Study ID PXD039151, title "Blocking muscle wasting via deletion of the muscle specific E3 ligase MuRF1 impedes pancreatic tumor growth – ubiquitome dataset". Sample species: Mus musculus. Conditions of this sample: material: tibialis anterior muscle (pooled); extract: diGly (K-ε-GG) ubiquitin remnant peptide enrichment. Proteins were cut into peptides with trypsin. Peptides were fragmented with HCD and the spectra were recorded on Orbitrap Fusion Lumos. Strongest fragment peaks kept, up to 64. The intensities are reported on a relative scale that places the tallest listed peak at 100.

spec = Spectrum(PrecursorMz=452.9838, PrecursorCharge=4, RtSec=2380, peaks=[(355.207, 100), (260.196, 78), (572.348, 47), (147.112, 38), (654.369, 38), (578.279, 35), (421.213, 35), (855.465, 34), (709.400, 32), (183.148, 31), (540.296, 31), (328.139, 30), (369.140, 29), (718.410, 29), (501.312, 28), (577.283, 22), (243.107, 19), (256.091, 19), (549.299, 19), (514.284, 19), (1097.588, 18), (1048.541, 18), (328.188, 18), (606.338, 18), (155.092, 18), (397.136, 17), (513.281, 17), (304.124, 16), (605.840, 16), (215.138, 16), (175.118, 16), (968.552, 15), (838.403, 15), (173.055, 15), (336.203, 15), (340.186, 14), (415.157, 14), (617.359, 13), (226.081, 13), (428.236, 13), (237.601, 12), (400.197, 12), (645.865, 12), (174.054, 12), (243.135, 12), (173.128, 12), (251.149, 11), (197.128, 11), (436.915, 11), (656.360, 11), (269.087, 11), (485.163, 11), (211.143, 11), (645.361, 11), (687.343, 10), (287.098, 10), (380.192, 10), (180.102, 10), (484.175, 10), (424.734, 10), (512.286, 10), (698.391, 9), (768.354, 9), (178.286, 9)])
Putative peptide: GDNQSPIELHTK[GG]DIK (99%)
Intensity explained: 37% | Organism: Mus musculus | Residues whose order the peaks leave open: G1-D2, K12-D13
Assigned peaks: y1 = 147.112 | b2 = 173.055 | y2 = 260.196 | b3-H2O = 269.087 | b3 = 287.098 | int(PIE) = 340.186 | int(ELH) = 380.192 | b4 = 415.157 | y6(2+) = 428.236 | b5-H2O = 484.175 | b5-NH3 = 485.163 | y8-H2O(2+) = 540.296 | y8(2+) = 549.299 | y9(2+) = 605.840 | y9(2+) M+1 = 606.338 | y4 = 617.359 | y10-H2O(2+) = 645.361 | y10-H2O(2+) M+1 = 645.865 | y10(2+) = 654.369 | y5 = 718.410 | y6 = 855.465 | y7 = 968.552 | y8 = 1097.588